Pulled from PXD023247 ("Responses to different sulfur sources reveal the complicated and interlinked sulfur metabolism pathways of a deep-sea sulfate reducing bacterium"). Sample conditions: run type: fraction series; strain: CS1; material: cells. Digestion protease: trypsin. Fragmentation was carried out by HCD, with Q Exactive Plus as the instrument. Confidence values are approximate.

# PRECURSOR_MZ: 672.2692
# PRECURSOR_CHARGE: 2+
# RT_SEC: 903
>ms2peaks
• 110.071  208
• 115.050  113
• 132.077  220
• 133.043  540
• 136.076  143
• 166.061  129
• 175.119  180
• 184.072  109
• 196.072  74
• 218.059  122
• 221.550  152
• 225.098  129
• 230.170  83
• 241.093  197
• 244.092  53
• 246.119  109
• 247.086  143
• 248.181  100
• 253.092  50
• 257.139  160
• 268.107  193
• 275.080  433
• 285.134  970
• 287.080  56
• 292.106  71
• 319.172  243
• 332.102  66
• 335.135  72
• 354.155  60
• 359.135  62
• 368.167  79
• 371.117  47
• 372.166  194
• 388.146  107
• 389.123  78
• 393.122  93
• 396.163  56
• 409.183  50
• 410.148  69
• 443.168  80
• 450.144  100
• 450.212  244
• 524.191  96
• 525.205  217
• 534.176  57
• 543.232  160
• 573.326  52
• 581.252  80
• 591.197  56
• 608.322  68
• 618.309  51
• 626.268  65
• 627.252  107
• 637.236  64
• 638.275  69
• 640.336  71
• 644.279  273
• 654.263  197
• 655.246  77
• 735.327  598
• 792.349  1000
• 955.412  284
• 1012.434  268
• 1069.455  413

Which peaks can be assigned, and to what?
175.119: y1, 319.172: y3, 450.212: y4, 581.252: y5, 638.275: y6, 735.327: y7, 368.167: y7^2, 792.349: y8, 955.412: y9, 1012.434: y10, 1069.455: y11, 115.050: b2, 275.080: b3, 332.102: b4, 389.123: b5, 371.117: b5-H2O, 534.176: b6-H2O, 591.197: b7-H2O, 247.086: a3, 218.059: internal GC[Carbamidomethyl], 335.135: internal GGYG, 133.043: Imm-C(cam), 136.076: Imm-Y

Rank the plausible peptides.
GGC[Carbamidomethyl]GGYGPGMMGSR [secure, 99%]

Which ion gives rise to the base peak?
The ion y8 accounts for m/z 792.349: the last 8 residues (GPGMMGSR), charge 1+.

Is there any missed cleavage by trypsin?
Zero missed sites.